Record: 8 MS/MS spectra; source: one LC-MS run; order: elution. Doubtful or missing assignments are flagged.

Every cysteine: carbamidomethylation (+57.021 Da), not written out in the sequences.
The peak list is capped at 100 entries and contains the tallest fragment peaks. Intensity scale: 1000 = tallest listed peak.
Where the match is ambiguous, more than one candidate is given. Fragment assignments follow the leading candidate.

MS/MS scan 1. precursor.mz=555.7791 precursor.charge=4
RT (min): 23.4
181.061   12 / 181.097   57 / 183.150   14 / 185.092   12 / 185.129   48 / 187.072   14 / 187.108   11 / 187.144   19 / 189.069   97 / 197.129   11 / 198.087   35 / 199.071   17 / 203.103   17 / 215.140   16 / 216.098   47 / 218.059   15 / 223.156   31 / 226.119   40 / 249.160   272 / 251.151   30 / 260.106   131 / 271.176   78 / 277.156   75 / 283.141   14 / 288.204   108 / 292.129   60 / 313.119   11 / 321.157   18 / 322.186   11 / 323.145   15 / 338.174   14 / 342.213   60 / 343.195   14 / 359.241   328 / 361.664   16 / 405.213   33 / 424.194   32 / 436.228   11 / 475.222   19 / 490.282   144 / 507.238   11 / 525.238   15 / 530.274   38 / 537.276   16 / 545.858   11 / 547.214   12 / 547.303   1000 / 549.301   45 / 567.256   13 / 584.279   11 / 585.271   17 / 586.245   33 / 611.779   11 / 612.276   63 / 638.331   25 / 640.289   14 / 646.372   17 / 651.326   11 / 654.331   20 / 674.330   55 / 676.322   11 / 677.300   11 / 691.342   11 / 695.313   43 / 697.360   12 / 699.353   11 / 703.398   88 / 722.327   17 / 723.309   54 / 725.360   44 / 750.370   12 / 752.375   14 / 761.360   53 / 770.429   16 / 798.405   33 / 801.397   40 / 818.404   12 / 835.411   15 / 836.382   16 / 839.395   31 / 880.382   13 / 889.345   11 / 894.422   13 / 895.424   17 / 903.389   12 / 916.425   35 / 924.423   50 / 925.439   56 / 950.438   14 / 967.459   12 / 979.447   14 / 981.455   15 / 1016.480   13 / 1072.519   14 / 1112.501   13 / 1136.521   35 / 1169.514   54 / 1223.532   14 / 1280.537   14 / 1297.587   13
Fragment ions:
y(2)	288.204
y(3)	359.241
y(4)	490.282
y(5)	547.303
y(6)	646.372
y(7)	703.398
b(2)	277.156
b(3)	405.213
b(9)	1016.480
y(2)-NH3	271.176
y(3)-NH3	342.213
y(5)-NH3	530.274
y(8)-NH3	801.397
y(11)-H2O	1072.519
y(14)-H2O^2	697.360
b(4)-NH3	475.222
a(2)	249.160
internal-TT-H2O	185.092
internal-AI	185.129
internal-GM	189.069
internal-QS-H2O	198.087
internal-TT	203.103
internal-QS	216.098
internal-HI-CO	223.156
internal-HI	251.151
internal-GMA	260.106
internal-YQ	292.129
internal-AHI	322.186
internal-NAH	323.145
internal-TNAH	424.194
Plausible peptides:
#1 IYQSTTNAHINTGDGVGMAIR via the M+1 peak [99%]
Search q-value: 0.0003
Residues the ladder does not order: I1-Y2, S4-H9, I10-D14, I20-R21

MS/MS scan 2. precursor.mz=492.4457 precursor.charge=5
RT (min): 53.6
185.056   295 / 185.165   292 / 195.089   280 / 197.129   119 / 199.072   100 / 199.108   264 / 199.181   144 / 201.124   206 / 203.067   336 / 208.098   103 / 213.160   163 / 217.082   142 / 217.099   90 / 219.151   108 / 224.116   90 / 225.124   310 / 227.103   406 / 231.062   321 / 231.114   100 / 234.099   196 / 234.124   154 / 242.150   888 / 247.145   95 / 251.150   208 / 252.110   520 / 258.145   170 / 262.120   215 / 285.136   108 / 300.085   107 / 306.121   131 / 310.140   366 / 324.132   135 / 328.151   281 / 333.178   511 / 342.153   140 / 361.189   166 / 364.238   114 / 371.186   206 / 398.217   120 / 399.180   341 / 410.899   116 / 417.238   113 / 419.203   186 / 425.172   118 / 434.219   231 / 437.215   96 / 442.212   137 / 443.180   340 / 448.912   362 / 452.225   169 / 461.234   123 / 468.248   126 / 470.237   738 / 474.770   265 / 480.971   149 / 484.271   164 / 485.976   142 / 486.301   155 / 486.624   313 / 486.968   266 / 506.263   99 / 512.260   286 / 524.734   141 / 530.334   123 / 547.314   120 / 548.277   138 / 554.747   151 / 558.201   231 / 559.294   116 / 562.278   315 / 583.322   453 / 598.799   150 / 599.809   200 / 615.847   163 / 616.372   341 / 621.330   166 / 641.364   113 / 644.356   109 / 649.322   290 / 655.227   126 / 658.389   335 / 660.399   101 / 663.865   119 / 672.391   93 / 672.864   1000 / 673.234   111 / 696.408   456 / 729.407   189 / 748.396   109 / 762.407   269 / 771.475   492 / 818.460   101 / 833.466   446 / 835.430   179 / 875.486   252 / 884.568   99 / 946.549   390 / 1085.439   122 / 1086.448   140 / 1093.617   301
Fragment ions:
y(3)	333.178
y(4)	470.237
y(5)	583.322
y(6)	696.408
y(7)	833.466
y(7)^2	417.238
y(8)	946.549
y(9)	1093.617
y(9)^2	547.314
y(10)^2	615.847
y(10)^3	410.899
y(11)^2	644.356
y(12)^2	672.864
y(12)^3	448.912
y(13)^2	729.407
b(2)	242.150
b(4)	468.248
y(2)-H2O	258.145
y(4)-H2O	452.225
y(12)-H2O^2	663.865
b(2)-NH3	225.124
internal-GGH	252.110
internal-HGE-H2O	306.121
internal-PET-H2O	310.140
internal-HGE	324.132
internal-PET	328.151
internal-LHL	364.238
internal-HFL	398.217
internal-GGHF	399.180
internal-LHGE	437.215
internal-PETD	443.180
internal-PETDDD	673.234
Plausible peptides:
#1 IQPETDDDSIGGHFLHLLHGEK [99%]
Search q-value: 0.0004
Residues the ladder does not order: I1-Q2, P3-E4, T5-S9, G20-K22

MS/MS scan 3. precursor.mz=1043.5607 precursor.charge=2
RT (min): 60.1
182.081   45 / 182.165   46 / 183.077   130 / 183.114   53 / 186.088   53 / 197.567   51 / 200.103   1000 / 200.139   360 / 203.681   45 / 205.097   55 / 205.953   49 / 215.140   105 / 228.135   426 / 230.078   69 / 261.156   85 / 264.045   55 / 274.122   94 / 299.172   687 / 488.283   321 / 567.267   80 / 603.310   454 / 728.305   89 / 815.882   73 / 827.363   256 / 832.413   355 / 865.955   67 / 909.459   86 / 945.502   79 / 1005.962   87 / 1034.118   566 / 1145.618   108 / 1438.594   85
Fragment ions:
y(2)	261.156
y(4)	488.283
y(5)	603.310
y(7)	832.413
y(8)	945.502
y(10)	1145.618
b(2)	200.103
b(3)	299.172
b(2)-NH3	183.077
internal-QV-CO	200.139
internal-IT	215.140
internal-QV	228.135
internal-N[Deamidated]N	230.078
Plausible peptides:
#1 AQVINTNSLSLITQN[Deamidated]NINK [90%]
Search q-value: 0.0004
Residues the ladder does not order: A1-Q2, I4-L9, S10-L11, T13-Q14, N16-I17, N18-K19

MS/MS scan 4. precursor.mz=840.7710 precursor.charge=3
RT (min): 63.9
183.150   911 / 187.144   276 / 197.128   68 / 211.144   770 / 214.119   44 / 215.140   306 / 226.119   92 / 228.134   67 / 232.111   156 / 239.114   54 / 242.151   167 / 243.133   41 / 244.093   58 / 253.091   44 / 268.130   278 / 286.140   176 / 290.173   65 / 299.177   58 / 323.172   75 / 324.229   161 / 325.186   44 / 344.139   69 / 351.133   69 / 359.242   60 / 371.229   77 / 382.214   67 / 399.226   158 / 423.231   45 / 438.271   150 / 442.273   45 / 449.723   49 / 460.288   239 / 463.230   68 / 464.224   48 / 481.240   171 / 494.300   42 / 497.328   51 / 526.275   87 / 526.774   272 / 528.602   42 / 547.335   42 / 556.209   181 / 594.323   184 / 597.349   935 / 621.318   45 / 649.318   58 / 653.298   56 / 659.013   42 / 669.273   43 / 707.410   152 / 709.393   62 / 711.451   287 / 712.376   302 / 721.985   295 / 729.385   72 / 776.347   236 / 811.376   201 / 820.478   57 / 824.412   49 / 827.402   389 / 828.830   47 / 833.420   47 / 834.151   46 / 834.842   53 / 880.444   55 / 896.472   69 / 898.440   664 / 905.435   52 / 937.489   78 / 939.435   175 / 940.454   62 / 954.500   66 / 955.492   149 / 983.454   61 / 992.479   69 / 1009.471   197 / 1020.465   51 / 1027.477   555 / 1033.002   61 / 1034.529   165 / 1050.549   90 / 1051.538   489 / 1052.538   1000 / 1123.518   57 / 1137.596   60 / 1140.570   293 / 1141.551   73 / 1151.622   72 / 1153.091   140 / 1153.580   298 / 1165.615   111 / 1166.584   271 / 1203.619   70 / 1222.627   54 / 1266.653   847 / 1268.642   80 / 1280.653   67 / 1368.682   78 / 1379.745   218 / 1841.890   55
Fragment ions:
y(3)	359.242
y(4)	460.288
y(5)	597.349
y(5)^2	299.177
y(6)	712.376
y(7)	827.402
y(8)	898.440
y(8)^2	449.723
y(9)	1027.477
y(10)	1140.570
y(12)	1368.682
y(20)^2	1153.091
y(21)^2	1203.619
b(2)	215.140
b(6)	711.451
b(10)	1151.622
b(11)	1266.653
b(12)	1379.745
y(4)-H2O	442.273
y(5)-H2O^2	290.173
y(9)-H2O	1009.471
b(2)-H2O	197.128
b(4)-H2O	438.271
a(2)	187.144
internal-PPMDD	556.209
Plausible peptides:
#1 LTIQVRPPMDDLLEADDHTIAR via the M+1 peak [99%]
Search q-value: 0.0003
Residues the ladder does not order: I3-R6, P7-D10, I20-R22

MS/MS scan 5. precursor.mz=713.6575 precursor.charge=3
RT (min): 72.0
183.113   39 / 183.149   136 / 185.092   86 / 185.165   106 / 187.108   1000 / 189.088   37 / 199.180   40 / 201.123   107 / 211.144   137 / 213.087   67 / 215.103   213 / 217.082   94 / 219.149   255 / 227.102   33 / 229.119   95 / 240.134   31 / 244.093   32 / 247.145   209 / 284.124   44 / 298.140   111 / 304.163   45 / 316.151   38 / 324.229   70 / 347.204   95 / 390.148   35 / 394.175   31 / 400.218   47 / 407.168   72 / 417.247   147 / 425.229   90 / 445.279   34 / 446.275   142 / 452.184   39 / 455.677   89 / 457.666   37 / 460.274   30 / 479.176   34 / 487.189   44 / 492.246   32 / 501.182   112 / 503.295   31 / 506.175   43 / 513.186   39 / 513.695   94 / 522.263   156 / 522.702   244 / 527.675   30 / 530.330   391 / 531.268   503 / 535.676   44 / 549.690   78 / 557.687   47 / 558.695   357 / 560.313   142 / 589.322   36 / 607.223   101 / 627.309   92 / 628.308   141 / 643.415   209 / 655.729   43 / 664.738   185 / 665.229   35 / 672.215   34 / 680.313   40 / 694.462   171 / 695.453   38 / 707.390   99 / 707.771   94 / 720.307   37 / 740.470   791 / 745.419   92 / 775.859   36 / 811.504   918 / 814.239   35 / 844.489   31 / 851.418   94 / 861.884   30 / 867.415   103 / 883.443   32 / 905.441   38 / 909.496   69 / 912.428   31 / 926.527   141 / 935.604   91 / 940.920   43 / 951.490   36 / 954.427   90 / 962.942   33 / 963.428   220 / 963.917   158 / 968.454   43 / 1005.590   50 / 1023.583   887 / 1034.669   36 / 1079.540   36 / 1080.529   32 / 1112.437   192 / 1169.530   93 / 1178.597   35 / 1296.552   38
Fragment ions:
y(2)	304.163
y(3)	417.247
y(4)	530.330
y(5)	643.415
y(6)	740.470
y(7)	811.504
y(8)	926.527
y(9)	1023.583
y(13)^2	775.859
y(15)^2	861.884
y(16)^2	912.428
y(17)^2	962.942
b(2)	215.103
b(3)	316.151
y(3)-NH3	400.218
y(8)-NH3	909.496
y(9)-H2O	1005.590
y(9)-H2O^2	503.295
y(17)-NH3^2	954.427
b(3)-H2O	298.140
a(2)	187.108
internal-VT-H2O	183.113
internal-PI-CO	183.149
internal-PD-CO	185.092
internal-DT-CO	189.088
internal-VT	201.123
internal-PI	211.144
internal-PD	213.087
internal-DT	217.082
internal-PDA	284.124
internal-PII	324.229
Plausible peptides:
#1 DVTTGDTLCDPDAPIILER + a calcium ion in place of two protons (+37.947 Da) (site open) [90%]

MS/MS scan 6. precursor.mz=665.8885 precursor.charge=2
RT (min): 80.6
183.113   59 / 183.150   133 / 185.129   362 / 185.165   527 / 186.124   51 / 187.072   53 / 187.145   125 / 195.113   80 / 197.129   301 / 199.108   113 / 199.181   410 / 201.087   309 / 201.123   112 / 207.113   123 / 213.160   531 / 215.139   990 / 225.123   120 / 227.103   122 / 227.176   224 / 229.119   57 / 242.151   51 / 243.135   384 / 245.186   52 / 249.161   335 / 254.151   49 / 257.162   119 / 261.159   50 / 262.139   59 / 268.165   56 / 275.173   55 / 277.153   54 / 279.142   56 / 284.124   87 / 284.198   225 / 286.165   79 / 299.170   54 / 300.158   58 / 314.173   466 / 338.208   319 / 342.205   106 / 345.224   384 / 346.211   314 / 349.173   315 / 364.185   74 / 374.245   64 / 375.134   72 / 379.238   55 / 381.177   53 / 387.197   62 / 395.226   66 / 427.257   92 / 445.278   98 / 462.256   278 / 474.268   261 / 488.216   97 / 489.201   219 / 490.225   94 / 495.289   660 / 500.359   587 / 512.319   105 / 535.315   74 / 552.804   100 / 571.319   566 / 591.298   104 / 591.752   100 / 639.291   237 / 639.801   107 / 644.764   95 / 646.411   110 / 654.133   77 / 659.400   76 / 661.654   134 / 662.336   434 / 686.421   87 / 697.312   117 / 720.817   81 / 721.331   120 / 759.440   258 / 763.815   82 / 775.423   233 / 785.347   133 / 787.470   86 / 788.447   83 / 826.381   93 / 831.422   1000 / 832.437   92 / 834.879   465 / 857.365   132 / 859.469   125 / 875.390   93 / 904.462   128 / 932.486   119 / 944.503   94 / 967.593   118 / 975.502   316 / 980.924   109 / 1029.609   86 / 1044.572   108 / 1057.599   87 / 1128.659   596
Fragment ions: none
Plausible peptides: unassigned

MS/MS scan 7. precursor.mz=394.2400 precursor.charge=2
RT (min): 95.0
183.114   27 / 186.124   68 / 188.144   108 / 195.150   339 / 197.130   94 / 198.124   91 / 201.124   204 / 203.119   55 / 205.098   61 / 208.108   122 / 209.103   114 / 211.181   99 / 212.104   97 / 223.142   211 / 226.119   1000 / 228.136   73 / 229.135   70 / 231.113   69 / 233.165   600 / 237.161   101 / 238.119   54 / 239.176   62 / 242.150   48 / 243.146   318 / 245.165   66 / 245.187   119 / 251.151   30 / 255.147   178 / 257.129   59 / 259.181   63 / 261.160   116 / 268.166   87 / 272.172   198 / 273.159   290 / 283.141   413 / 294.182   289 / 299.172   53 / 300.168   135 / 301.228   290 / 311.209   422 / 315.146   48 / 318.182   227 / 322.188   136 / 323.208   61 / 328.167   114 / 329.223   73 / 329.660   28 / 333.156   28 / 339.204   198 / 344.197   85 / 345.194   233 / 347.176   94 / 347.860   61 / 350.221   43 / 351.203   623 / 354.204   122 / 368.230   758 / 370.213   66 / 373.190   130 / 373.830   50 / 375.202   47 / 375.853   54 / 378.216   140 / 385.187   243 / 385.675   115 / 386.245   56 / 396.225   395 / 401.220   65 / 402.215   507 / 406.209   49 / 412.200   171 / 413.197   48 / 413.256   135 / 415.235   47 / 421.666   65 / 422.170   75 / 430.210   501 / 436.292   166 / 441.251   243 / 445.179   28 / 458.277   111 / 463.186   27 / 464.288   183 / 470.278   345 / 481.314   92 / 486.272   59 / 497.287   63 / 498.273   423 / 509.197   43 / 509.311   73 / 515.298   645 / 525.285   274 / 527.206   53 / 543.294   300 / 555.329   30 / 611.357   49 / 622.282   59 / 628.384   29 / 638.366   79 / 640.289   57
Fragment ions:
y(2)	245.187
b(2)	261.160
b(3)	318.182
b(4)	415.235
b(5)	486.272
b(6)	543.294
b(3)-H2O	300.168
b(6)-H2O	525.285
b(7)-H2O	638.366
a(2)	233.165
a(5)	458.277
a(6)	515.298
Plausible peptides:
#1 FIGPAGLL [45%]

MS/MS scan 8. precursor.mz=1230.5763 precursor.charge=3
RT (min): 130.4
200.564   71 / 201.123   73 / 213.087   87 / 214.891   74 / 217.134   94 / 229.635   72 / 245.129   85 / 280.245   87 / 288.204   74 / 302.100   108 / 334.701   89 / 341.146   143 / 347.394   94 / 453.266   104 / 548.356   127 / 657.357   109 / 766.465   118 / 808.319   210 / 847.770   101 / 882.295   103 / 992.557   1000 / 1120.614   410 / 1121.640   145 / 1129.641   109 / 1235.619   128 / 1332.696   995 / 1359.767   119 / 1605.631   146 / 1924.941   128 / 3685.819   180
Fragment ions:
y(2)	288.204
y(4)	548.356
y(6)	766.465
y(8)	992.557
y(9)	1120.614
y(11)	1332.696
b(2)	201.123
internal-PD	213.087
internal-PF-CO	217.134
internal-PF	245.129
internal-GED	302.100
internal-PDQ	341.146
Plausible peptides:
#1 SIPFTM[Oxidation]EADSLNCCVLGEDVTPDQPEFALFIR via the M+2 peak [85%]
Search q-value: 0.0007
Residues the ladder does not order: S1-I2, P3-T21, P22-D23, P25-E26, F27-A28, L29-F30, I31-R32

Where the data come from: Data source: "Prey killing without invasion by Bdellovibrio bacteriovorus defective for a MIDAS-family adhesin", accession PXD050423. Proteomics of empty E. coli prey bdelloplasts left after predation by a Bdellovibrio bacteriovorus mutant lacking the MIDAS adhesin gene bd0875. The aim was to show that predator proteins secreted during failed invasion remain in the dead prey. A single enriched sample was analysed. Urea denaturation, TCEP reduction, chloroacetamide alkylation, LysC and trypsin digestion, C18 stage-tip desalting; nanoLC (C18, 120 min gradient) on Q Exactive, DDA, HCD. Enzyme: trypsin. Peptides were fragmented with HCD and the spectra were recorded on Q Exactive.